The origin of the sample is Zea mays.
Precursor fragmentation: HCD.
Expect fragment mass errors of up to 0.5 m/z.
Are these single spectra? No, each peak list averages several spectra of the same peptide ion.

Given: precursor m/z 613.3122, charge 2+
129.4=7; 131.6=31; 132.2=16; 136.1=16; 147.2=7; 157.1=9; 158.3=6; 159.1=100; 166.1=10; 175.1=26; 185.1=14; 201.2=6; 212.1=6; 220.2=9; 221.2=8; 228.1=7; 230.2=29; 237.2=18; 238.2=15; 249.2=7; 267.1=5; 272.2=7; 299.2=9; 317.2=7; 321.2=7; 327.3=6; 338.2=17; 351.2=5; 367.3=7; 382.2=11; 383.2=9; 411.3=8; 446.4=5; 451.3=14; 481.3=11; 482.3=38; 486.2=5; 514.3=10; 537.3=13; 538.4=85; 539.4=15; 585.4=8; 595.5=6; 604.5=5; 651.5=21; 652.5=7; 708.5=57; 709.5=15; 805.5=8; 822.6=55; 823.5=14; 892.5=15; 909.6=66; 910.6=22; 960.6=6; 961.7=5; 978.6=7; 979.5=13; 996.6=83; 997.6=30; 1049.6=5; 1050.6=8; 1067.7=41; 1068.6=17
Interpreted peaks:
- 175.1: y1 +R
- 338.2: y2 +Y
- 451.3: y3 +L
- 538.4: y4 +S
- 651.5: y5 +I
- 708.5: y6 +G
- 822.6: y7 +N
- 909.6: y8 +S
- 996.6: y9 +S
- 1067.7: y10 +A
- 159.1: b2 +SA
- 230.2: b3 +A
- 317.2: b4 +S
- 157.1: y1-H2O
- 321.2: y2-NH3
- 805.5: y7-NH3
- 892.5: y8-NH3
- 978.6: y9-H2O
- 979.5: y9-NH3
- 1049.6: y10-H2O
- 1050.6: y10-NH3
- 212.1: b3-H2O
- 299.2: b4-H2O
- 604.5: p-H2O++
- 136.1: Y immonium
- 539.4: y4 isotope
- 652.5: y5 isotope
- 709.5: y6 isotope
- 823.5: y7 isotope
- 910.6: y8 isotope
- 997.6: y9 isotope
- 1068.6: y10 isotope
Match: SAASSNGISLYR
ID confidence: near certain, 99%
Modifications: none
Elemental formula: C51H84N16O19
Calculated monoisotopic mass: 1224.6099 Da
Cleavages seen: 10 of 11